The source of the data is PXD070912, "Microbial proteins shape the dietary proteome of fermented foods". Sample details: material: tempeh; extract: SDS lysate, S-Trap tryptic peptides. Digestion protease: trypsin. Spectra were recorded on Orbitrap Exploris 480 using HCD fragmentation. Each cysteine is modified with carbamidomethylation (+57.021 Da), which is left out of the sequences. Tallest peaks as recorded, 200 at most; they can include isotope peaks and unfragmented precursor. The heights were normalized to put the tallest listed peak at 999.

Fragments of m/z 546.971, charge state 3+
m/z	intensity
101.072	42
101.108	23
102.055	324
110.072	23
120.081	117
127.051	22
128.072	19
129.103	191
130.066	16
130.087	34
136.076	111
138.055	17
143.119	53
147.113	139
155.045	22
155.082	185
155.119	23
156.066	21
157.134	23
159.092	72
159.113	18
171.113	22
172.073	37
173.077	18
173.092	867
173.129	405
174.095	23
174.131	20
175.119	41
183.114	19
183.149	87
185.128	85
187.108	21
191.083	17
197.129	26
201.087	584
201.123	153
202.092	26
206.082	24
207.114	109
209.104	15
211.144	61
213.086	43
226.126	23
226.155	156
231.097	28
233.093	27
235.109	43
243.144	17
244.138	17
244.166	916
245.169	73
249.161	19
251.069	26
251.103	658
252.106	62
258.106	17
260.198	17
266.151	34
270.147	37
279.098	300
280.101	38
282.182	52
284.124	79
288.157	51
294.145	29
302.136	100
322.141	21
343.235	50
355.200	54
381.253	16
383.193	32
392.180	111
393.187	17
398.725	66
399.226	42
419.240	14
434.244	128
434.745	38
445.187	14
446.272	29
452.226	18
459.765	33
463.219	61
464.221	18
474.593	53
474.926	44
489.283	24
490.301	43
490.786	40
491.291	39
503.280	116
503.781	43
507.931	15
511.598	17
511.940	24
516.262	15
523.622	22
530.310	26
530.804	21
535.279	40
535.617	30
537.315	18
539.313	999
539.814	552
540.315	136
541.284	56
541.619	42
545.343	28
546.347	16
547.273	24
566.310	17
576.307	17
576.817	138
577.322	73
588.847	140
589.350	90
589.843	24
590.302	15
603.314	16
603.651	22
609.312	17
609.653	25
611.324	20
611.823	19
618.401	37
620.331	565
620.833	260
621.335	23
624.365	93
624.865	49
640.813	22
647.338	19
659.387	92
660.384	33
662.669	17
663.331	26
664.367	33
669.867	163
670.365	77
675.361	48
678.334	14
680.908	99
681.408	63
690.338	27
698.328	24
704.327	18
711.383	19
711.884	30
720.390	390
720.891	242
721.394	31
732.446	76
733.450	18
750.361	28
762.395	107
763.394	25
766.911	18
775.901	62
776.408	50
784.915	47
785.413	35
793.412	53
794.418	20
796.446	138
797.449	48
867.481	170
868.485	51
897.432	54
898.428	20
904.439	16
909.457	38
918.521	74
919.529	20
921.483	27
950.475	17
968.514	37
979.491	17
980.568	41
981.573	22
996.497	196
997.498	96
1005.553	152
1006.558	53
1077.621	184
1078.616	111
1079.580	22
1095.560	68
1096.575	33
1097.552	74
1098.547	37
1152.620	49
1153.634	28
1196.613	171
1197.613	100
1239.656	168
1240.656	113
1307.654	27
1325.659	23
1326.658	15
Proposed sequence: DYLAVPIAHNVSLAR
Confidence in the match: 0.99
PTMs: none
Chemical formula: C74H119N21O21
Calculated monoisotopic mass: 1637.8889 Da
Matched intensity: 31%
Backbone bonds with an ion: 11 of 14
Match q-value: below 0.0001
Observed mass: 1637.891 Da
Stretches of unproven order: D1-Y2, S12-A14
Marked peaks:
* 539.313 = y(10)²⁺
* 251.103 = a(2)
* 539.814 = y(10)²⁺ isotope
* 279.098 = b(2)
* 1077.621 = y(10)
* 867.481 = y(8)
* 588.847 = y(11)²⁺
* 796.446 = y(7)
* 540.315 = y(10)²⁺ 2nd isotope
* 434.244 = y(8)²⁺
* 392.180 = b(3)
* 1078.616 = y(10) isotope
* 136.076 = immonium Y
* 680.908 = y(13)²⁺
* 624.365 = y(12)²⁺
* 659.387 = y(6)
* 589.350 = y(11)²⁺ isotope
* 398.725 = y(7)²⁺
* 681.408 = y(13)²⁺ isotope
* 252.106 = a(2) isotope
* 463.219 = b(4)
* 282.182 = int. PIA
* 868.485 = y(8) isotope
* 624.865 = y(12)²⁺ isotope
* 797.449 = y(7) isotope
* 399.226 = y(7)²⁺ isotope
* 175.119 = y(1)
* 980.568 = y(9)
* 490.786 = y(9)²⁺
* 491.291 = y(9)²⁺ isotope
* 280.101 = b(2) isotope
* 434.745 = y(8)²⁺ isotope
* 446.272 = y(4)
* 545.343 = y(5)
* 530.310 = y(10)-H2O²⁺
* 110.072 = immonium H
* 981.573 = y(9) isotope
* 530.804 = y(10)-NH3²⁺
* 464.221 = b(4) isotope
* 393.187 = b(3) isotope
* 546.347 = y(5) isotope
* 381.253 = int. LAVP
* 419.240 = int. PIAH